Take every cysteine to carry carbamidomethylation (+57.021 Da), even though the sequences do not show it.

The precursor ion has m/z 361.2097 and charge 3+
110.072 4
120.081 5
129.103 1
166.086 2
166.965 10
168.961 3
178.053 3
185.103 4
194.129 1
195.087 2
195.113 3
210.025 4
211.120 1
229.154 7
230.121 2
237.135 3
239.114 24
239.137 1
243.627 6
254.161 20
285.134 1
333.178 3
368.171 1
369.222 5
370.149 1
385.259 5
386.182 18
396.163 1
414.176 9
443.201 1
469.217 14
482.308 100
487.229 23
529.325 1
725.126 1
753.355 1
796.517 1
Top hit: THFTLPRPL [99%]
Mods: none; Theoretical neutral mass: 1080.6080 Da; Precursor mass error: -0.7 ppm; Matched intensity: 76%; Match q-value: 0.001; Protein match: Ribosomal protein L4/L1 family (ACA1_288360, L8HIT8); Location: 260-268; Organism: Acanthamoeba castellanii; Order not shown by the fragments: T1-H2, P8-L9
Peak assignments:
- 229.154: y2
- 385.259: y3
- 482.308: y4
- 239.114: b2
- 386.182: b3
- 487.229: b4
- 368.171: b3-H2O
- 469.217: b4-H2O
- 211.120: a2
- 254.161: PR internal
- 285.134: HF internal
- 110.072: imm H
- 120.081: imm F

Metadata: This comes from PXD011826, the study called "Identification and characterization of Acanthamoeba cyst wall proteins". The sample was obtained from Acanthamoeba castellanii str. Neff. Digestion enzyme: trypsin.